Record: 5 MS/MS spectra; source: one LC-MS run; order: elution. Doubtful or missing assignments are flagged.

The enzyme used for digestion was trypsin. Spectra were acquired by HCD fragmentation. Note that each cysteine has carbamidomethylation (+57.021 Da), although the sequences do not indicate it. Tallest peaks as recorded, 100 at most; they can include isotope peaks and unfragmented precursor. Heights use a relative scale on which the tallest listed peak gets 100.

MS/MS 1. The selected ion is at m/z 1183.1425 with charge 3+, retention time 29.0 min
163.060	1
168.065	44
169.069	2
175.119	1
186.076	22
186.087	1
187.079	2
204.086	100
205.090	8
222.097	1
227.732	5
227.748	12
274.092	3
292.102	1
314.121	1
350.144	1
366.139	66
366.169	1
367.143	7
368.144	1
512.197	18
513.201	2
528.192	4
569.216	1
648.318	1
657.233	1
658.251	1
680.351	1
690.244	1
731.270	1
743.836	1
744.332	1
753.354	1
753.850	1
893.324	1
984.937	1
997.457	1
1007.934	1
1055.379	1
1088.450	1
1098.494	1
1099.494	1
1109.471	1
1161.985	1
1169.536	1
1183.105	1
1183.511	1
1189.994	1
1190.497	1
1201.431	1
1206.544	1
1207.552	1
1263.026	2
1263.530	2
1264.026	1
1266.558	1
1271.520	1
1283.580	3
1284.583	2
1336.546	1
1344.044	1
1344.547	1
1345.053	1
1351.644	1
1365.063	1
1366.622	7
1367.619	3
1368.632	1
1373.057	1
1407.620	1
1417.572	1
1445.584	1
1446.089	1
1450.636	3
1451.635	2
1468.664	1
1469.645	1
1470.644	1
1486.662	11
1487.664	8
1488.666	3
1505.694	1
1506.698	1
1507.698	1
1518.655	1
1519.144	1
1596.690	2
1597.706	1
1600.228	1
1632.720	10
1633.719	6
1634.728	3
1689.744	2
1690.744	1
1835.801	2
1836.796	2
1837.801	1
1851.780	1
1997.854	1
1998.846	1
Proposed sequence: N(HexNAc5Hex5Fuc1NeuAc1)ATGMEVGWYR via the M+1 peak 0.90
Peak assignments: HexNAc-2H2O (168.065) | HexNAc-2H2O isotope (169.069) | HexNAc-H2O (186.076) | HexNAc-H2O isotope (187.079) | HexNAc (204.086) | HexNAc isotope (205.090) | NeuAc-H2O (274.092) | NeuAc (292.102) | HexHexNAc (366.139) | HexHexNAc isotope (367.143) | HexHexNAc 2nd isotope (368.144) | HexHexNAcFuc (512.197) | HexHexNAcFuc isotope (513.201) | Hex2HexNAc (528.192) | y5 (680.351) | b10 (1109.471) | Y0 (1283.580) | Y0 isotope (1284.583) | Y1 (1486.662) | Y1 isotope (1487.664) | Y1 2nd isotope (1488.666) | Y1+Fuc (1632.720) | Y1+Fuc isotope (1633.719) | Y1+Fuc 2nd isotope (1634.728) | Y2 (1689.744) | Y2 isotope (1690.744) | Y2+Fuc (1835.801) | Y2+Fuc isotope (1836.796) | Y2+Fuc 2nd isotope (1837.801)

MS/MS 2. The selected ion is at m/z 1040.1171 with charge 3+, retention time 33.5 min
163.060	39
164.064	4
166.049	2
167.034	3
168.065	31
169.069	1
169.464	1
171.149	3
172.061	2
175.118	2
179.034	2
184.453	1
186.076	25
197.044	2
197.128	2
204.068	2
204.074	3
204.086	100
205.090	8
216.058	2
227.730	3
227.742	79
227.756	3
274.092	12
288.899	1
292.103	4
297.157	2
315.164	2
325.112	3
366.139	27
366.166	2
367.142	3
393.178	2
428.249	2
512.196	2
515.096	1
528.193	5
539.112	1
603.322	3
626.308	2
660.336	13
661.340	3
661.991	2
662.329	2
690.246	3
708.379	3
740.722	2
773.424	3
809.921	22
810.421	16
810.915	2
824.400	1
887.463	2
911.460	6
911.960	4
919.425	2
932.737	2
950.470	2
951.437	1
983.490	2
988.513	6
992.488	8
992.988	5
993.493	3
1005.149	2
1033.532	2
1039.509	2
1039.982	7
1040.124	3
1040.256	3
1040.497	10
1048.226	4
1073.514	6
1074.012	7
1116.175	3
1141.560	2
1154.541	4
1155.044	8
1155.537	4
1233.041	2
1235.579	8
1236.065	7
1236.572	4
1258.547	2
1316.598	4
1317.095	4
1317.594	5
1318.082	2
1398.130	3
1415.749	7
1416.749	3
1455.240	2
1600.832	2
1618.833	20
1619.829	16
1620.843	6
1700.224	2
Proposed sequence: LSNITNIGPLDMK, glycosylated (about 1703 Da of glycan, composition uncertain) 0.90
Peak assignments: HexNAc-2H2O (168.065) | HexNAc-2H2O isotope (169.069) | HexNAc-H2O (186.076) | HexNAc (204.086) | HexNAc isotope (205.090) | b3-H2O (297.157) | b3 (315.164) | HexHexNAc (366.139) | HexHexNAc isotope (367.142) | y3 (393.178) | b4 (428.249) | Hex2HexNAc (528.193) | y5 (603.322) | b6-NH3 (626.308) | y6 (660.336) | y6 isotope (661.340) | Y3+++ (661.991) | Y3+++ isotope (662.329) | Y0++ (708.379) | y7 (773.424) | Y1++ (809.921) | Y1++ isotope (810.421) | y8 (887.463) | Y2++ (911.460) | Y2++ isotope (911.960) | y9 (988.513) | Y3++ (992.488) | Y3++ isotope (992.988) | Y3++ 2nd isotope (993.493) | Y4++ (1073.514) | Y4++ isotope (1074.012) | Y5++ (1154.541) | Y5++ isotope (1155.044) | Y5++ 2nd isotope (1155.537) | Y0 (1415.749) | Y0 isotope (1416.749) | Y1 (1618.833) | Y1 isotope (1619.829) | Y1 2nd isotope (1620.843)

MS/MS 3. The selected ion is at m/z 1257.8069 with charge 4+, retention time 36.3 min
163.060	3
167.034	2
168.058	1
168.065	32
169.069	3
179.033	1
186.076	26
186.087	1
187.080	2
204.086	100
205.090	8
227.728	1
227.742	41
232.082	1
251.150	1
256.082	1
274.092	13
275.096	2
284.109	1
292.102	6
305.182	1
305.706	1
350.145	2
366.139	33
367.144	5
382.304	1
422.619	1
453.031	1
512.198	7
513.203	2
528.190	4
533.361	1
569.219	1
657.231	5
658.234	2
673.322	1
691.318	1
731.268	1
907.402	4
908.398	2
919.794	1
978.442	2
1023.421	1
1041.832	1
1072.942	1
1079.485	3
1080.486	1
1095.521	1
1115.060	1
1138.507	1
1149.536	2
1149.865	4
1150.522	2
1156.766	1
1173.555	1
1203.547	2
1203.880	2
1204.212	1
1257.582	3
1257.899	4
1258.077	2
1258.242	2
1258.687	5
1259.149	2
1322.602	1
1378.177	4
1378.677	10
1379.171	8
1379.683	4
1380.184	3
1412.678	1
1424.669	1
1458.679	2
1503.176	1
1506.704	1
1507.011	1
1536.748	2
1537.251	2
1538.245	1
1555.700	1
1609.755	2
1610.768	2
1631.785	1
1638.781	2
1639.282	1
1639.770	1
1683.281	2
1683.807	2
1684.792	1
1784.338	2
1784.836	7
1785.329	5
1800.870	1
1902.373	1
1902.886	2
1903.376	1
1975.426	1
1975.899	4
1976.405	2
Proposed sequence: not identified

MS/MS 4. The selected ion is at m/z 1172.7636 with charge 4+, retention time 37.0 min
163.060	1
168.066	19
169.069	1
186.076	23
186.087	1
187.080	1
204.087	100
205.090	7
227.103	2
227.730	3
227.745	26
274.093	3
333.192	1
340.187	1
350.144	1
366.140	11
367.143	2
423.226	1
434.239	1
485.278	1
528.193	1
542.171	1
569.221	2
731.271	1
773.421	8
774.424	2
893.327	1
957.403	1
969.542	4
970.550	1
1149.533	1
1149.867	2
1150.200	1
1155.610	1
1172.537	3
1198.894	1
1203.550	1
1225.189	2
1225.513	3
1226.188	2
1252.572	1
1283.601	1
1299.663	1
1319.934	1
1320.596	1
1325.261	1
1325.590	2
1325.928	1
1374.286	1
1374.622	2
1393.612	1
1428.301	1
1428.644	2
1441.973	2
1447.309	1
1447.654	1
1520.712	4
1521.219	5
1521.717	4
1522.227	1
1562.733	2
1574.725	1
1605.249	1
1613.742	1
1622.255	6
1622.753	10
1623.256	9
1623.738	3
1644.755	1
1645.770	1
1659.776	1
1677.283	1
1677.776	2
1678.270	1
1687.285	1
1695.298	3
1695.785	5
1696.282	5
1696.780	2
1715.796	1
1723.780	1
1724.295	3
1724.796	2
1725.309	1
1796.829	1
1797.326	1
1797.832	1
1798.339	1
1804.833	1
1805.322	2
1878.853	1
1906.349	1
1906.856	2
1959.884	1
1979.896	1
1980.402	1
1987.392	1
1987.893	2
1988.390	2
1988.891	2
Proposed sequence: unassigned

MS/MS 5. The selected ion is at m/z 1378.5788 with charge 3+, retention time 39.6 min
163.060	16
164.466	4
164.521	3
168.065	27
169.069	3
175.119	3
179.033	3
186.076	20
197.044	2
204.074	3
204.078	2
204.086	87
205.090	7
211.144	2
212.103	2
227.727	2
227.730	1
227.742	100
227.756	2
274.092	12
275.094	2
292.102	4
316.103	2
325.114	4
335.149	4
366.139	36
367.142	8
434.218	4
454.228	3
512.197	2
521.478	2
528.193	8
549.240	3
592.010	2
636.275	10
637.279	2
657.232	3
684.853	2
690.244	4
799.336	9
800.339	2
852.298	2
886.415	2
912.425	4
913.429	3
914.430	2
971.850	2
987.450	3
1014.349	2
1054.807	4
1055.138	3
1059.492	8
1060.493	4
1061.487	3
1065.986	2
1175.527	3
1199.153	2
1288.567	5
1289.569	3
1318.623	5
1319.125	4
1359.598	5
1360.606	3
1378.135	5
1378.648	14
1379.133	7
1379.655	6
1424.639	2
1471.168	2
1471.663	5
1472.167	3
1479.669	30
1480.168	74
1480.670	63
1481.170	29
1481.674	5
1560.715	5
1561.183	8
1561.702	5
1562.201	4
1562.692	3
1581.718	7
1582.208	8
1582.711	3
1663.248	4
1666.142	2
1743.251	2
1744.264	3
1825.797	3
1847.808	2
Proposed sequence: LPNETAGPETGESLANDFLYSDVCR carrying about 1378 Da of N-glycan of unsettled composition 0.90
Peak assignments: HexNAc-2H2O (168.065) | HexNAc-2H2O isotope (169.069) | y1 (175.119) | HexNAc-H2O (186.076) | HexNAc (204.086) | HexNAc isotope (205.090) | b2 (211.144) | internal-PN (212.103) | y2 (335.149) | HexHexNAc (366.139) | HexHexNAc isotope (367.142) | y3 (434.218) | b4 (454.228) | Hex2HexNAc (528.193) | y4 (549.240) | y5 (636.275) | y5 isotope (637.279) | y6 (799.336) | y6 isotope (800.339) | y7 (912.425) | y7 isotope (913.429) | y7 2nd isotope (914.430) | y8 (1059.492) | y8 isotope (1060.493) | y8 2nd isotope (1061.487) | y10 (1288.567) | y10 isotope (1289.569) | y11 (1359.598) | y11 isotope (1360.606) | Y1++ (1479.669) | Y1++ isotope (1480.168) | Y1++ 2nd isotope (1480.670) | Y1++ 3rd isotope (1481.170) | Y4++ (1743.251)